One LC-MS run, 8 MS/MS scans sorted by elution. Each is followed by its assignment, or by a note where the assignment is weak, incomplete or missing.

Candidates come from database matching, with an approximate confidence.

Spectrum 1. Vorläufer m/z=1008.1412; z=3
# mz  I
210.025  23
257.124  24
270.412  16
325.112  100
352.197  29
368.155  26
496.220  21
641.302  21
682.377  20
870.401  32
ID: QQQQQQQQQQPHEQQQQQQQQPVH with an M+2 precursor (50%)
Measured neutral mass: 3021.402 Da (M+2 peak)
Interpreted peaks: b2 = 257.124, y3 = 352.197, b3-NH3 = 368.155, b4-NH3 = 496.220, b5 = 641.302, y14^2 = 870.401

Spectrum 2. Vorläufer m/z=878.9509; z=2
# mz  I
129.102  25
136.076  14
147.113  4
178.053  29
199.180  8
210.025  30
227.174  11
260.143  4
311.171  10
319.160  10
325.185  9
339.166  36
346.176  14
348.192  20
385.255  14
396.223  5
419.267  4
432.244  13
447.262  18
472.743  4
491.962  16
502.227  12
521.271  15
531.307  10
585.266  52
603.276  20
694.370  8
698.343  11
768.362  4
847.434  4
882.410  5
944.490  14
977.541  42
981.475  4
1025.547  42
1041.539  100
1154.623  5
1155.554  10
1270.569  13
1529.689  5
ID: IIMKDSSVNAVC(cam)YGAK with an M+1 precursor (85%)
Matched intensity: 32%
Bonds covered: 7 of 15
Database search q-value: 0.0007
Measured neutral mass: 1755.887 Da (M+1 peak)
Residues whose order the peaks leave open: M3-K4, A10-A15
Interpreted peaks: y1-H2O = 129.102, Imm-Y = 136.076, y1 = 147.113, a2 = 199.180, b2 = 227.174, b10-H2O^2 = 521.271, y7 = 768.362, y8 = 882.410, y9 = 981.475, b10-H2O = 1041.539, y11 = 1155.554, y12 = 1270.569, y14 = 1529.689

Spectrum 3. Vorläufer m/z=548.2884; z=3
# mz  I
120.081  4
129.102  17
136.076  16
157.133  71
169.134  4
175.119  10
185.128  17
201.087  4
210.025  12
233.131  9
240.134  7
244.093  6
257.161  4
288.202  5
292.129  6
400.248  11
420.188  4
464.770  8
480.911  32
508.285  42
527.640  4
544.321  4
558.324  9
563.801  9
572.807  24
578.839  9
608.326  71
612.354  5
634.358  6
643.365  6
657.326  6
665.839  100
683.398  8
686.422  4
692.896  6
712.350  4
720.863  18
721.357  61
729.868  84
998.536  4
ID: ALQN(deam)AESEVAALNRR (99%)
Precursor error: -0.0 ppm
Matched intensity: 76%
Bonds covered: 8 of 14
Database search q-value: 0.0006
Measured neutral mass: 1641.843 Da
Residues whose order the peaks leave open: A1-L2, V9-R14
Interpreted peaks: a2 = 157.133, y1 = 175.119, b2 = 185.128, int. AE = 201.087, int. QN(deam) = 244.093, y7^2 = 400.248, y8^2 = 464.770, y9^2 = 508.285, y10-H2O^2 = 563.801, y10^2 = 572.807, y11^2 = 608.326, y5-NH3 = 612.354, y12-NH3^2 = 657.326, y12^2 = 665.839, y6-NH3 = 683.398, y13-H2O^2 = 720.863, y13-NH3^2 = 721.357, y13^2 = 729.868, y9-NH3 = 998.536

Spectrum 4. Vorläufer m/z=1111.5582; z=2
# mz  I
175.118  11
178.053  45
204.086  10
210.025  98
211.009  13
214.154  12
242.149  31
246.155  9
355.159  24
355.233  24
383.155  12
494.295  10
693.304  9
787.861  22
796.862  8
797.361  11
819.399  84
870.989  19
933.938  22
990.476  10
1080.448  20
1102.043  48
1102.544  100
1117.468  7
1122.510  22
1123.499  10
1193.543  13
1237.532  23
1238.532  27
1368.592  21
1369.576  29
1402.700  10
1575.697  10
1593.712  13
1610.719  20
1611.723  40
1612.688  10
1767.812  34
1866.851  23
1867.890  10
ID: QLIVGVN(deam)KMDSSEPPYSEAR with an M+1 precursor (85%)
Matched intensity: 60%
Bonds covered: 10 of 19
Measured neutral mass: 2221.102 Da (M+1 peak)
Residues whose order the peaks leave open: Q1-L2, G5-V6, N7-K8, S11-E13, P14-E18
Interpreted peaks: y1 = 175.118, a2 = 214.154, b2 = 242.149, y2 = 246.155, b3 = 355.233, b5-NH3 = 494.295, y14-H2O^2 = 797.361, y7 = 819.399, y17^2 = 933.938, y18^2 = 990.476, precursor-H2O^2 = 1102.043, precursor-NH3^2 = 1102.544, y10 = 1122.510, y11 = 1237.532, y11 isotope = 1238.532, y12 = 1368.592, b13 = 1402.700, y14-H2O = 1593.712, y14 = 1611.723, y16 = 1767.812, y17 = 1866.851

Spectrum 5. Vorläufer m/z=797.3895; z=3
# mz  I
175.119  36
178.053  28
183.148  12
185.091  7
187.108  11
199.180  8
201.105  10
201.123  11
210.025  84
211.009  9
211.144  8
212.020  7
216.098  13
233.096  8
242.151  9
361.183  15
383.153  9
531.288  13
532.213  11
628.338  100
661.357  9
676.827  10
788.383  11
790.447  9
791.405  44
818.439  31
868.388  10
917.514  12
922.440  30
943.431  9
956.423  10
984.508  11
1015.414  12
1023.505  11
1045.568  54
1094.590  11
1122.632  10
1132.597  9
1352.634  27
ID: KDLYANIVM(ox)SGGTTMYPGIADR with an M+1 precursor (90%)
Matched intensity: 42%
Bonds covered: 8 of 21
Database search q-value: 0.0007
Measured neutral mass: 2389.147 Da (M+1 peak)
Residues whose order the peaks leave open: K1-I7, M9-T14, G18-I19, A20-D21
Interpreted peaks: y1 = 175.119, int. GGT = 216.098, int. GIA = 242.151, y3 = 361.183, y5 = 531.288, y6 = 628.338, a7 = 790.447, y7 = 791.405, b7 = 818.439, b8 = 917.514, y8 = 922.440

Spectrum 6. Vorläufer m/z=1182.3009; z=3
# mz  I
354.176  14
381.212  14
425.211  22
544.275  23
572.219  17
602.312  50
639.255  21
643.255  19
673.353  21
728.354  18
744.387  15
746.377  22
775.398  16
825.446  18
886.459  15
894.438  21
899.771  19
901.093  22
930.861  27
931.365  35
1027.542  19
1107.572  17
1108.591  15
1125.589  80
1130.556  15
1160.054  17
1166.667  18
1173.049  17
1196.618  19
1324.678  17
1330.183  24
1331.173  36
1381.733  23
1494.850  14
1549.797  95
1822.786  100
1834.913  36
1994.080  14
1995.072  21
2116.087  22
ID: ALEGINVKDLITNIGSGVGAAPAGGAAPAAAAAAPAAESK with an M+2 precursor (90%)
Matched intensity: 43%
Bonds covered: 10 of 39
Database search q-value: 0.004
Measured neutral mass: 3543.881 Da (M+2 peak)
Residues whose order the peaks leave open: A1-I11, T12-I14, G15-A21, P22-G24, G25-A26, P28-A30, P35-K40
Interpreted peaks: int. PAGGA = 354.176, int. PAGGAA = 425.211, y6 = 602.312, y7 = 673.353, y8 = 744.387, y19^2 = 775.398, y10 = 886.459, y13-H2O = 1107.572, y13 = 1125.589, b11 = 1166.667, y14 = 1196.618, y16 = 1324.678, b14 = 1494.850, y19 = 1549.797, b21 = 1994.080, b21 isotope = 1995.072

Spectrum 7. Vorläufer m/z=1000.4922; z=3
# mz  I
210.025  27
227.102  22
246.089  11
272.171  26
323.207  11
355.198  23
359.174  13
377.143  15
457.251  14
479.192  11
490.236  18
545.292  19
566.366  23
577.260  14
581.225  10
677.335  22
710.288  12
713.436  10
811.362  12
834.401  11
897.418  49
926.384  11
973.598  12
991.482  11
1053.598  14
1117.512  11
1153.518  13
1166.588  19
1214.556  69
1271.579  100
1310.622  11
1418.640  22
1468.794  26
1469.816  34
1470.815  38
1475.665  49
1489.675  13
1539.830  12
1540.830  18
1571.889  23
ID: KVIISAPSADAPMFVC(cam)GVNLDAYSPDMK with an M+3 precursor (60%)
Measured neutral mass: 2998.455 Da (M+3 peak)
Interpreted peaks: y4 = 490.236, y5 = 577.260, y7 = 811.362, y8 = 926.384, b11 = 1053.598, y10 = 1153.518

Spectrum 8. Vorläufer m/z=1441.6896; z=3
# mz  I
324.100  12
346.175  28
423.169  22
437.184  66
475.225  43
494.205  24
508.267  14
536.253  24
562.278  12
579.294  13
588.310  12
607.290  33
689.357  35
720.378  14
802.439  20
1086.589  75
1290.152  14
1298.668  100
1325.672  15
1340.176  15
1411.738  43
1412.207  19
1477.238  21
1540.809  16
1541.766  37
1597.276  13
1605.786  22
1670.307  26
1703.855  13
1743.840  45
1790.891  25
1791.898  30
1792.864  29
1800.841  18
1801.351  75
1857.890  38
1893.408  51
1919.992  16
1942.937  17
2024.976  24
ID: LC(cam)YVALDFEQ(deam)EMATAAASTSLEKSYELPDGQVITIGNER with an M+2 precursor (90%)
Matched intensity: 78%
Bonds covered: 17 of 38
Measured neutral mass: 4322.047 Da (M+2 peak)
Residues whose order the peaks leave open: L1-Y3, Q10-K23, P28-D29, G30-V32, G36-R39
Interpreted peaks: int. C(cam)Y = 324.100, int. C(cam)YV = 423.169, b3 = 437.184, y4 = 475.225, int. C(cam)YVA = 494.205, b4 = 536.253, a5 = 579.294, y5 = 588.310, b5 = 607.290, y6 = 689.357, b6 = 720.378, y7 = 802.439, y10 = 1086.589, y12 = 1298.668, y13 = 1411.738, y14 = 1540.809, y30-NH3^2 = 1597.276, y30^2 = 1605.786, y31^2 = 1670.307, y15 = 1703.855, y32^2 = 1743.840, y16 = 1790.891, y16 isotope = 1791.898, y33^2 = 1801.351, y34^2 = 1857.890, y35^2 = 1893.408, y36^2 = 1942.937

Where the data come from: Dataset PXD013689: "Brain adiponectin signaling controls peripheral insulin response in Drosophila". Sample species: Drosophila melanogaster. Experimental condition: material: whole larvae lysate; extract: anti-Myc immunoprecipitation. enzyme=trypsin. Spectra were acquired on Q Exactive.